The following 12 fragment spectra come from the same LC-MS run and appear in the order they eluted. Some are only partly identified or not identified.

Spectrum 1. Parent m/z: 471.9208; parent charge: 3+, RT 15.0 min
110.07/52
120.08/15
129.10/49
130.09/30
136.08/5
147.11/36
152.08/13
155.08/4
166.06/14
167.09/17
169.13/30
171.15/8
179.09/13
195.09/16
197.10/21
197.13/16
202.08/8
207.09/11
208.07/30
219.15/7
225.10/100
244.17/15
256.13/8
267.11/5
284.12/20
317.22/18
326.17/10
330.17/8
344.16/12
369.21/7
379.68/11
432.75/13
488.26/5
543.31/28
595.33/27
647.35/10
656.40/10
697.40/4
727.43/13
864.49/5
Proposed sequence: SHPVEHALPEGIK
Est. probability: 99%
Taxon: Aliivibrio salmonicida
Peak assignments:
110.07,immonium H
129.10,y_1-H2O
130.09,y_1-NH3
147.11,y_1
169.13,internal-PV-CO
197.10,a_2
197.13,internal-PV
207.09,b_2-H2O
225.10,b_2
267.11,internal-EH
284.12,internal-PEG
317.22,y_3
326.17,internal-PVE
344.16,b_6++
379.68,b_7++
432.75,y_8++
488.26,y_9-H2O++
543.31,y_5
595.33,y_11++
647.35,internal-PVEHAL
656.40,y_6
727.43,y_7
864.49,y_8

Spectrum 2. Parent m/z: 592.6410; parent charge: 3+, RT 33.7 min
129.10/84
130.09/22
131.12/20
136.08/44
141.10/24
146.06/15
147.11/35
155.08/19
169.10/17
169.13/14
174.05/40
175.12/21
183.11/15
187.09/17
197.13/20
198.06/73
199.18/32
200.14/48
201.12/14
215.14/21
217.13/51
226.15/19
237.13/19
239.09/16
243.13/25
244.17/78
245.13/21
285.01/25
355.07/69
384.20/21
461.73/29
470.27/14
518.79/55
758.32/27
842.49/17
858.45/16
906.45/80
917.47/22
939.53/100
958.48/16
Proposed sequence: IW[Dioxidation]DSTDALELKEVPK
Est. probability: 35%
Peak assignments:
129.10,y_1-H2O
130.09,y_1-NH3
147.11,y_1
226.15,y_2-H2O
244.17,y_2
842.49,y_7

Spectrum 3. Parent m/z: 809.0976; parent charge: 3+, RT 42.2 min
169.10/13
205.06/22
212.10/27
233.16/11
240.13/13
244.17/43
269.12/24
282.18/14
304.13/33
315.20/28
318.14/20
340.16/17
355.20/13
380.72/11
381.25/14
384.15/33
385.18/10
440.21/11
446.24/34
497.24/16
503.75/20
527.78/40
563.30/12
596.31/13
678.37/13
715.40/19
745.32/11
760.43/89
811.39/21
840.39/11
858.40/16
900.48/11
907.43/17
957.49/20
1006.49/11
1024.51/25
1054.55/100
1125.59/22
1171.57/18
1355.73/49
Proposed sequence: M[Oxidation]GVN[Deamidated]GTPAIVLPNGDLVPGYKPAK
Est. probability: 80%
Peak assignments:
205.06,b_2
240.13,b_3-CH4SO
269.12,internal-PNG
282.18,internal-PAI
304.13,b_3
315.20,y_3
318.14,internal-PGY
380.72,y_7++
381.25,internal-PAIV
384.15,internal-PNGD
446.24,internal-PGYK
497.24,internal-PNGDL
596.31,internal-PNGDLV
678.37,y_13++
745.32,b_8
760.43,y_7
840.39,b_9-H2O
858.40,b_9
1355.73,y_13

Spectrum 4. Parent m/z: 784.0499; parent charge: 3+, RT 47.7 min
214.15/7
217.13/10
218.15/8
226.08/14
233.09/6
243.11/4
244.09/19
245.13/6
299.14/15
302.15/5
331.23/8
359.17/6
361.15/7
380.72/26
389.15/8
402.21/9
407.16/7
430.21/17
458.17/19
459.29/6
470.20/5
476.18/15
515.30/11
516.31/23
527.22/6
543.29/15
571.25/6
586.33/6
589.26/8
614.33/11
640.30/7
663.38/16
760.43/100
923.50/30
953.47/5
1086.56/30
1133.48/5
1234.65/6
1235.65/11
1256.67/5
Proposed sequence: ENYSIGTGGQSGIYYPFGGALAK
Est. probability: 99%
Taxon: Aliivibrio salmonicida
Peak assignments:
217.13,internal-PF-CO
218.15,y_2
226.08,b_2-H2O
243.11,internal-GGQ
244.09,b_2
245.13,internal-PF
302.15,internal-PFG
331.23,y_3
359.17,internal-PFGG
380.72,y_8++
389.15,b_3-H2O
407.16,b_3
430.21,internal-PFGGA
459.29,y_5
476.18,b_4-H2O
516.31,y_6
543.29,internal-PFGGAL
571.25,internal-YYPF
589.26,b_5-H2O
663.38,y_7
760.43,y_8
923.50,y_9
1086.56,y_10
1133.48,b_12-H2O
1256.67,y_12

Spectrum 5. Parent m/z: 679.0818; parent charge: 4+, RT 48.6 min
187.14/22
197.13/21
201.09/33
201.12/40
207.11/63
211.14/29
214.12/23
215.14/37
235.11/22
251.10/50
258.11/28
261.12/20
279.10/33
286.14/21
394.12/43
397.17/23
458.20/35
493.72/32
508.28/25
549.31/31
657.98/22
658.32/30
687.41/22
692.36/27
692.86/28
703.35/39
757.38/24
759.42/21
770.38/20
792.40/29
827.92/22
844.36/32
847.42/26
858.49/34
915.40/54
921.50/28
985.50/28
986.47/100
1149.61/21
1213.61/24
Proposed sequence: EFHGPFEAAAAAEGIDISKFDTM[Oxidation]LK via the M+2 peak
Est. probability: 90%
Taxon: Aliivibrio salmonicida
Peak assignments:
214.12,internal-AAA
258.11,internal-AEG
286.14,internal-GID
458.20,b_8++
493.72,b_9++
508.28,y_4
692.36,y_12++
692.86,y_12++ 13C
770.38,y_6
792.40,y_14++
827.92,y_15++
844.36,b_7
915.40,b_8
921.50,y_8-CH4SO
985.50,y_8
1149.61,y_10-CH4SO
1213.61,y_10

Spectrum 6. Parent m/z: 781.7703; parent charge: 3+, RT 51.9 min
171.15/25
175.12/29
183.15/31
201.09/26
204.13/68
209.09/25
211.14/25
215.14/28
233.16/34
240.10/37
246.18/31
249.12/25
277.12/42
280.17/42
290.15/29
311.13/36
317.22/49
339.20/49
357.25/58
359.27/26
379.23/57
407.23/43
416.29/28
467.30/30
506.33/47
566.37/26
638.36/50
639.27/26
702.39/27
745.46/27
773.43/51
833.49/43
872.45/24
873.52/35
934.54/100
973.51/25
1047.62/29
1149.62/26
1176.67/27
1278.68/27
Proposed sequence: EPVVKPLQFEEITNNVFLVK
Est. probability: 90%
Taxon: Aliivibrio salmonicida
Peak assignments:
209.09,b_2-H2O
246.18,y_2
339.20,internal-PLQ
359.27,y_3
407.23,b_4-H2O
467.30,internal-KPLQ
506.33,y_4
745.46,b_7-H2O
833.49,y_7
873.52,b_8-H2O
934.54,y_8
1047.62,y_9
1149.62,b_10-H2O
1176.67,y_10
1278.68,b_11-H2O

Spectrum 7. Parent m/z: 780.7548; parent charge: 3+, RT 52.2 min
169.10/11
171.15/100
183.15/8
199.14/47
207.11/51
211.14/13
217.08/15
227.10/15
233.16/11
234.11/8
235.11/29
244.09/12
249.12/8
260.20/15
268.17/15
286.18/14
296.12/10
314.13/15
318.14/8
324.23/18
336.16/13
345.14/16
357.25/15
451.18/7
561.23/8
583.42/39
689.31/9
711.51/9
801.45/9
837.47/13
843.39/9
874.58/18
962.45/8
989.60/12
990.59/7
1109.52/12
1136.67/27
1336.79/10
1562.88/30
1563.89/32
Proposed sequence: VVSFTDQPESIFDYKPLLIK via the M+1 peak
Est. probability: 95%
Taxon: Aliivibrio salmonicida
Peak assignments:
171.15,a_2
183.15,internal-PL-CO
199.14,b_2
207.11,internal-SF-CO
211.14,internal-PL
217.08,internal-TD
227.10,internal-PE
235.11,internal-SF
244.09,internal-DQ
249.12,internal-FT
260.20,y_2
268.17,b_3-H2O
286.18,b_3
296.12,internal-PES-H2O
314.13,internal-PES
318.14,internal-SFT-H2O
324.23,internal-PLL
336.16,internal-SFT
345.14,internal-TDQ
451.18,internal-SFTD
583.42,y_5
689.31,internal-PESIFD
711.51,y_6
837.47,y_14-NH3++
874.58,y_7
989.60,y_8
1136.67,y_9
1336.79,y_11
1562.88,y_13
1563.89,y_13 13C

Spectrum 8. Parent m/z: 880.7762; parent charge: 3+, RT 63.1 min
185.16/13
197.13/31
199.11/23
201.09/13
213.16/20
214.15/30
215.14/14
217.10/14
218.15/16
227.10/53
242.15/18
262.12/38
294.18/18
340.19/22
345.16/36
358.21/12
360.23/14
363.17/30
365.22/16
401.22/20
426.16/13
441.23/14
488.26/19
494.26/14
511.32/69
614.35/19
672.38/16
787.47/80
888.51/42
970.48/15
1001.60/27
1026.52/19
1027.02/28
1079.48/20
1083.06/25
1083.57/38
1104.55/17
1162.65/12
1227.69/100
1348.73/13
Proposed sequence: QLGFESEAEAVEWAQKELVEFAK via the M+2 peak
Est. probability: 90%
Taxon: Aliivibrio salmonicida
Peak assignments:
214.15,a_2
218.15,y_2
242.15,b_2
365.22,y_3
494.26,y_4
1162.65,y_10
1348.73,y_11

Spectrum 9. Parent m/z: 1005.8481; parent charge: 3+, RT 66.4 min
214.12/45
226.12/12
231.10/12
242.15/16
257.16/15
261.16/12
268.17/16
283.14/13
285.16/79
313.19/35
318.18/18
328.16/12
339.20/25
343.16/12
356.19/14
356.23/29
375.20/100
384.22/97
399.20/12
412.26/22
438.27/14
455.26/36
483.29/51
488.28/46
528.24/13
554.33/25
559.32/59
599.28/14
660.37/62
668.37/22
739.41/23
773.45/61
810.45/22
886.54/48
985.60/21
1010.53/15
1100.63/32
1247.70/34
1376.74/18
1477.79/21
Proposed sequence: AAAAVVAGGAAAEAAEEQTEFDVILTAIGGNK
Est. probability: 99%
Taxon: Aliivibrio salmonicida
Peak assignments:
214.12,b_3
231.10,internal-TE
242.15,internal-AAV
257.16,a_4
261.16,y_2
285.16,b_4
313.19,internal-AAAV
318.18,y_3
343.16,internal-AAAE
356.23,a_5
375.20,y_4
384.22,b_5
483.29,b_6
488.28,y_5
554.33,b_7
559.32,y_6
660.37,y_7
668.37,b_9
739.41,b_10
773.45,y_8
810.45,b_11
886.54,y_9
985.60,y_10
1010.53,b_13
1100.63,y_11
1247.70,y_12
1376.74,y_13
1477.79,y_14

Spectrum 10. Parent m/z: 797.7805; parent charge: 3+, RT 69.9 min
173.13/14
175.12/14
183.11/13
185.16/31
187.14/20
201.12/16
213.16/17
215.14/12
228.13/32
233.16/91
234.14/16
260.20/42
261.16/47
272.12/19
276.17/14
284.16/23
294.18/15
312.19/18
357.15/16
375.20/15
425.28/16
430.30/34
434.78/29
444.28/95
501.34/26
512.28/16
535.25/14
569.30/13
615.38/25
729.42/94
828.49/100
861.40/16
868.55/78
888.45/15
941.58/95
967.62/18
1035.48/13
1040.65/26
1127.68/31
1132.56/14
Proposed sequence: LFSTVDSELGTLSVLVNNAGILK via the M+1 peak
Est. probability: 99%
Taxon: Aliivibrio salmonicida
Peak assignments:
173.13,internal-TV-CO
183.11,internal-TV-H2O
185.16,internal-VL-CO
187.14,y_3++
201.12,internal-TV
213.16,internal-VL
215.14,internal-TL
233.16,a_2
260.20,y_2
261.16,b_2
357.15,internal-NNAG
430.30,y_4
501.34,y_5
615.38,y_6
729.42,y_7
828.49,y_8
861.40,b_8-H2O
941.58,y_9
1040.65,y_10
1127.68,y_11
1132.56,b_11-H2O

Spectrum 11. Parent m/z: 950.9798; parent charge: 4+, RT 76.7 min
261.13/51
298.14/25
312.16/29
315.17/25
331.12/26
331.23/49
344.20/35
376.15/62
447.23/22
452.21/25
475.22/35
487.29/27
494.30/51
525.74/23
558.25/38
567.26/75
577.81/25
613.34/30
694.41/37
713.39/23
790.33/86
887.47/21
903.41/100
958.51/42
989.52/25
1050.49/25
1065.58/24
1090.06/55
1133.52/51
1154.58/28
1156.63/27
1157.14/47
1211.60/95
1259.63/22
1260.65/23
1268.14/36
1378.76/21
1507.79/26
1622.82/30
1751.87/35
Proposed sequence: M[Oxidation]LDVADELFTLLNESNLIEDEGKQEELSLYLAK via the M+2 peak
Est. probability: 99%
Taxon: Aliivibrio salmonicida
Peak assignments:
261.13,b_2
312.16,b_3-CH4SO
315.17,internal-SNL
331.12,internal-NES
331.23,y_3
376.15,b_3
447.23,a_4
475.22,b_4
494.30,y_4
694.41,y_6
790.33,b_7
903.41,b_8
989.52,y_17++
1050.49,b_9
1065.58,y_9
1090.06,y_19++
1133.52,b_10-H2O
1154.58,y_20++
1211.60,y_21++
1259.63,y_22-NH3++
1268.14,y_22++
1378.76,y_12
1507.79,y_13
1622.82,y_14
1751.87,y_15

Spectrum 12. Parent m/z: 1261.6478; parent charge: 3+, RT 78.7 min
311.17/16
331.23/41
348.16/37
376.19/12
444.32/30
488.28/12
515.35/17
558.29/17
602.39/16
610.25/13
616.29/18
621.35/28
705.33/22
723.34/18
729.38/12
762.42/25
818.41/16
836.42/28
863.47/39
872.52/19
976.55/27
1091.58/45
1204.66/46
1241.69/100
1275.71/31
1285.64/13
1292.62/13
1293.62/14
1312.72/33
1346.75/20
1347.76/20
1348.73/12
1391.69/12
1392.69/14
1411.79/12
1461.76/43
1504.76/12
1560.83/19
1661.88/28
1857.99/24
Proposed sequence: M[Oxidation]SLFDLIGNDGIVITSAENLTVDAALDLTC[Carbamidomethyl]SALLAK via the M+2 peak
Est. probability: 85%
Other candidates: M[Oxidation]SLFDLIGNDGIVITSAEN[Deamidated]LTVDAALDLTC[Carbamidomethyl]SALLAK via the M+1 peak (prob. 10%)
A deamidated peptide is hard to tell from a heavier isotope of the unmodified one.
Taxon: Aliivibrio salmonicida
Peak assignments, assuming the first:
331.23,y_3
348.16,b_3
376.19,internal-LFD
444.32,y_4
515.35,y_5
602.39,y_6
610.25,b_5
705.33,b_6-H2O
723.34,b_6
762.42,y_7
818.41,b_7-H2O
836.42,b_7
863.47,y_8
976.55,y_9
1091.58,y_10
1204.66,y_11
1275.71,y_12
1292.62,b_12
1293.62,b_12 13C
1391.69,b_13
1392.69,b_13 13C
1461.76,y_14
1504.76,b_14
1560.83,y_15
1661.88,y_16

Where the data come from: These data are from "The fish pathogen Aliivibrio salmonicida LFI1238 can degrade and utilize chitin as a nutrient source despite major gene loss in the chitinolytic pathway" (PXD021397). The sample analysed here came from Aliivibrio salmonicida LFI1238. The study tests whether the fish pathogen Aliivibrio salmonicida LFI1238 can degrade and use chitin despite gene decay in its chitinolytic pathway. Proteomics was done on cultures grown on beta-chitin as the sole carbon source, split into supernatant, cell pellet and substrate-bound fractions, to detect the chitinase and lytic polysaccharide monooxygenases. Sample conditions: strain: LFI1238; medium: minimal medium with 1% beta-chitin as sole carbon source; time: mid-exponential phase. Digestion was done with trypsin. Tandem mass spectra were obtained on Q Exactive by means of HCD fragmentation.